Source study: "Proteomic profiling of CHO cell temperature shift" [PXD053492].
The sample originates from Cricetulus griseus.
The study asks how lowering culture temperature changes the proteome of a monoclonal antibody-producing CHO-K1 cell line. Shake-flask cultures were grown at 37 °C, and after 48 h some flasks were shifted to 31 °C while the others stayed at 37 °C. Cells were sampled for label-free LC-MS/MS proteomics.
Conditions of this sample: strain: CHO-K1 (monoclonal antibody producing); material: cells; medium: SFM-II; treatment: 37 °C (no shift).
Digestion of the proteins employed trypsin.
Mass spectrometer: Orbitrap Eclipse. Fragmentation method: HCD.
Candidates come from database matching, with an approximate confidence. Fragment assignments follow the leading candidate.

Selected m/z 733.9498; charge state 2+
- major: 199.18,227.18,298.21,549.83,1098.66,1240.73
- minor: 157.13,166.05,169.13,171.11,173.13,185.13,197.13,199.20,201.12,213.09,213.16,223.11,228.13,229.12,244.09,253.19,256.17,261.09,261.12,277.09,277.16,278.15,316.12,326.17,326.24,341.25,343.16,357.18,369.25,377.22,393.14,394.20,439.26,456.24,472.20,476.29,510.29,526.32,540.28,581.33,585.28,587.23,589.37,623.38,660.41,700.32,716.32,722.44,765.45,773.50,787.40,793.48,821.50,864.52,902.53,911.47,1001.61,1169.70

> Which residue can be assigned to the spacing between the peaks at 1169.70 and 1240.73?
Gap 71.03: alanine (A), residue mass 71.04.

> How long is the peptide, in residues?
It contains 14 residues.

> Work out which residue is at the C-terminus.
Lysine, i.e. K.

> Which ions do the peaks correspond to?
ion	m/z
y2	278.15
y3	377.22
y4	476.29
y5	589.37
y6	660.41
y7	773.50
y8	902.53
y9	1001.61
y10	1098.66
y10^2	549.83
y11	1169.70
y12	1240.73
b2	227.18
b3	298.21
b4	369.25
y2-NH3	261.12
a2	199.18
a4	341.25
internal LA-CO	157.13
internal PV-CO	169.13
internal LA	185.13
internal PV	197.13
internal VE-CO	201.12
internal LV	213.16
internal VE	229.12
internal LAA	256.17
internal PVE	326.17
internal PVEL	439.26
internal PVELA	510.29
internal PVELAL	623.38

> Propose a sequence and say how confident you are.
#1 ILAAPVELALVVMK (99%)

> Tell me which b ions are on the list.
b2, b3 and b4.

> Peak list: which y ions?
y2, y3, y4, y5, y6, y7, y8, y9, y10, y11 and y12.